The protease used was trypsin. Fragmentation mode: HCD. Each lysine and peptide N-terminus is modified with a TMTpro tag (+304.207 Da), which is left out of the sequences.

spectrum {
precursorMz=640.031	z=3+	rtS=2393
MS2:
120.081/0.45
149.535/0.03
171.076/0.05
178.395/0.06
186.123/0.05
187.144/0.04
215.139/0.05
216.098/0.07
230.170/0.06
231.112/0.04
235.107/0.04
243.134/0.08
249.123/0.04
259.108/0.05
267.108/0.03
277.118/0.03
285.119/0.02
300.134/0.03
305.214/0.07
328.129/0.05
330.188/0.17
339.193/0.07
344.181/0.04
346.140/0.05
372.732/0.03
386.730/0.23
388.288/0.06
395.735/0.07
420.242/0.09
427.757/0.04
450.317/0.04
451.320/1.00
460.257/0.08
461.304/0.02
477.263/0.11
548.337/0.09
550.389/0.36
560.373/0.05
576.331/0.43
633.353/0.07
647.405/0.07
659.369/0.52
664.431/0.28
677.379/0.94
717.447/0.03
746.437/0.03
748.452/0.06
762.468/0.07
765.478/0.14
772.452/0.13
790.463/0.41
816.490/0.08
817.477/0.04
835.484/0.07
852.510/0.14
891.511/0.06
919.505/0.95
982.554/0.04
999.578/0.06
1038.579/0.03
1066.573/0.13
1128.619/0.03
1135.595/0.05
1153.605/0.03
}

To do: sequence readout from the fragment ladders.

For the precursor at m/z 640.031 in charge state 3+, the neutral mass is 1917.071 Da.

From a start of water plus a proton (19.018), the y ions read from the C-terminal end:
y1 451.320: +432.302 = K(+304.21)
y2 550.389: +99.069 = V
y3 664.431: +114.042 = N
y4 765.478: +101.047 = T
y5 852.510: +87.032 = S
y6 999.578: +147.068 = F
y7 1128.619: +129.041 = E
End of the y ladder to MH+: 789.46 = a gap, left open

The b ladder begins at 1.007 (a proton) and is read from the N-terminus:
b1 420.242: +419.235 = D with the terminal +304.21
b2 477.263: +57.021 = G
b3 576.331: +99.068 = V
b4 677.379: +101.048 = T
b5 790.463: +113.084 = L/I
b6 919.505: +129.042 = E
b7 1066.573: +147.068 = F
b8 1153.605: +87.032 = S

DGVTIEFSTNVK, calculated mass 1917.070 Da, is the peptide that was matched. Note that the steps do not separate L from I.

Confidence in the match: near certain, 99%
What each peak is: 120.08: imm. F; 187.14: int(TI-CO); 215.14: int(TI); 216.10: int(TN); 235.11: int(FS); 243.13: int(IE); 249.12: int(EF-CO); 259.11: int(EF-H2O); 277.12: int(EF); 305.21: cleaved tag; 344.18: int(TIE); 420.24: b1; 451.32: y1; 477.26: b2; 548.34: a3; 550.39: y2; 576.33: b3; 647.41: y3-NH3; 659.37: b4-H2O; 664.43: y3; 677.38: b4; 748.45: y4-NH3; 762.47: a5; 765.48: y4; 772.45: b5-H2O; 790.46: b5; 835.48: y5-NH3; 852.51: y5; 891.51: a6; 919.51: b6; 982.55: y6-NH3; 999.58: y6; 1038.58: a7; 1066.57: b7; 1128.62: y7; 1135.60: b8-H2O; 1153.61: b8